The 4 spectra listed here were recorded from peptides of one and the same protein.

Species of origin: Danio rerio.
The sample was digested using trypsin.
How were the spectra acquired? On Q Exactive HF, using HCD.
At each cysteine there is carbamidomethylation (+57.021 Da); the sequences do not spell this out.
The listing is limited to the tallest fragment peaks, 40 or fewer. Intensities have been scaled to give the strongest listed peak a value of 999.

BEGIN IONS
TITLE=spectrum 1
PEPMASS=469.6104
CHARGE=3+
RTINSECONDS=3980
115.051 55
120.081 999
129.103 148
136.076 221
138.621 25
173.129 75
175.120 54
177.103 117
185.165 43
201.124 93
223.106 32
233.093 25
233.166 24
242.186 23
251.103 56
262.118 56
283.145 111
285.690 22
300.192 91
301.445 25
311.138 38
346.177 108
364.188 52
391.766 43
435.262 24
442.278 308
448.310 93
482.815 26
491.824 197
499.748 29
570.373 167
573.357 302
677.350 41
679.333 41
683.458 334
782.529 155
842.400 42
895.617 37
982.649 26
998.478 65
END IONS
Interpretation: GGFYSLVIKPGLR (99%)
Ion assignments: {"immonium F": 120.08, "y6": 683.46, "y4": 442.28, "y10++": 573.36, "immonium Y": 136.08, "y9++": 491.82, "y5": 570.37, "y7": 782.53, "int(FY-CO)": 283.15, "int(YSL-H2O)": 346.18, "int(SL)": 201.12, "y8++": 448.31, "int(SLV)": 300.19, "int(SL-CO)": 173.13, "int(YS)": 251.10, "b3": 262.12, "b2": 115.05, "y1": 175.12, "int(YSL)": 364.19, "y7++": 391.77, "int(FY)": 311.14, "y8": 895.62, "y9-H2O++": 482.82, "y9": 982.65, "int(YS-H2O)": 233.09, "int(IK)": 242.19, "y5++": 285.69}

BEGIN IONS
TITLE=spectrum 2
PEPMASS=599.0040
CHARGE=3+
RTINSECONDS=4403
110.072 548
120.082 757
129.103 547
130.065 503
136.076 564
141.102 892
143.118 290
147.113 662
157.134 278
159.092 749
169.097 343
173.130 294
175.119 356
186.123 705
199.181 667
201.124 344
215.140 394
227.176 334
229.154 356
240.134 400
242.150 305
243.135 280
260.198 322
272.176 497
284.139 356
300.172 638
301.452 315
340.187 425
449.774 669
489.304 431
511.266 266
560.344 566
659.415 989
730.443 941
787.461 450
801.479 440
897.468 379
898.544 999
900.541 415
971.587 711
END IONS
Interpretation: LWSPWLNPAAVATLQK (95%)
Ion assignments: {"y9": 898.54, "y6": 659.42, "y7": 730.44, "immonium W": 159.09, "y9++": 449.77, "y1": 147.11, "b2": 300.17, "y5": 560.34, "y1-H2O": 129.10, "a2": 272.18, "y8": 801.48, "y4": 489.30, "int(PAA)": 240.13, "b7": 897.47, "int(AAV)": 242.15, "int(PWLN)": 511.27}

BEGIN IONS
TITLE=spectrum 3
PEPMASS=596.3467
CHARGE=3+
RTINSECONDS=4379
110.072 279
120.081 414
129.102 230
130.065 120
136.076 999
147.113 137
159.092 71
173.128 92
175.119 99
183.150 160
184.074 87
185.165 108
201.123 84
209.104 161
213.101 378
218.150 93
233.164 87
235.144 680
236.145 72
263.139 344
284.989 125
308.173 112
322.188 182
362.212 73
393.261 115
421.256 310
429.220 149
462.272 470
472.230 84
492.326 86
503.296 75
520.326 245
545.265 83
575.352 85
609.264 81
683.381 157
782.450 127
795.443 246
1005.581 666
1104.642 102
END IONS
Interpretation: VYVIAHVPIGYLPFAK (99%)
Ion assignments: {"immonium Y": 136.08, "a2": 235.14, "y9": 1005.58, "y4": 462.27, "immonium F": 120.08, "b2": 263.14, "int(VIAH)": 421.26, "immonium H": 110.07, "y7": 795.44, "y1-H2O": 129.10, "int(IAH)": 322.19, "int(AH)": 209.10, "b6": 683.38, "y1": 147.11, "b7": 782.45, "int(AHV)": 308.17, "y10": 1104.64, "y2": 218.15, "y5": 575.35, "y2-NH3": 201.12, "y9++": 503.30, "b3": 362.21}

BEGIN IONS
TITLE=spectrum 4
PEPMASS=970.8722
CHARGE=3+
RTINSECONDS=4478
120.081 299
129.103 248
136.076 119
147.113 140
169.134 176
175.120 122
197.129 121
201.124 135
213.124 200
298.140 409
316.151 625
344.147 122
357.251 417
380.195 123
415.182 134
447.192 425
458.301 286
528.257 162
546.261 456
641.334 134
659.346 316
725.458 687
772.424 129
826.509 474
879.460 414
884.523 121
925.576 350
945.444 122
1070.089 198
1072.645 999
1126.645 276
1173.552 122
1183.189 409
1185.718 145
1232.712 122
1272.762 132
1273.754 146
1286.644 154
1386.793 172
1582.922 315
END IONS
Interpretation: DSIMVLLDQQGKPVNSIFVTPAVTPIK (99%)
Ion assignments: {"y10": 1072.65, "y7": 725.46, "b3": 316.15, "y8": 826.51, "b5": 546.26, "b4": 447.19, "y3": 357.25, "b3-H2O": 298.14, "y22++": 1183.19, "y9": 925.58, "b6": 659.35, "y15": 1582.92, "immonium F": 120.08, "y4": 458.30, "y21++": 1126.65, "y1-H2O": 129.10, "y20++": 1070.09, "int(PV-CO)": 169.13, "y13": 1386.79, "b5-H2O": 528.26, "y11": 1185.72, "y1": 147.11, "int(SI)": 201.12, "b6-H2O": 641.33, "y12": 1272.76, "b7": 772.42, "y23++": 1232.71, "y17++": 884.52, "int(PV)": 197.13}
Probable co-eluting peptide: DIDALQLEVLFEEDHR (2+, m/z 971.48): y1 175.12, b3 344.15, b4 415.18, y7 945.44, y9 1173.55, y10 1286.64

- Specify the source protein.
  Acid sphingomyelinase-like phosphodiesterase (smpdl3a, A0A8M2BHJ3).

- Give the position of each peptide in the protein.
  LWSPWLNPAAVATLQK (170-185), GGFYSLVIKPGLR (186-198), VYVIAHVPIGYLPFAK (241-256), DSIMVLLDQQGKPVNSIFVTPAVTPIK (291-317).

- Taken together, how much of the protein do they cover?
  Covered: 72 of 444 residues = 16%.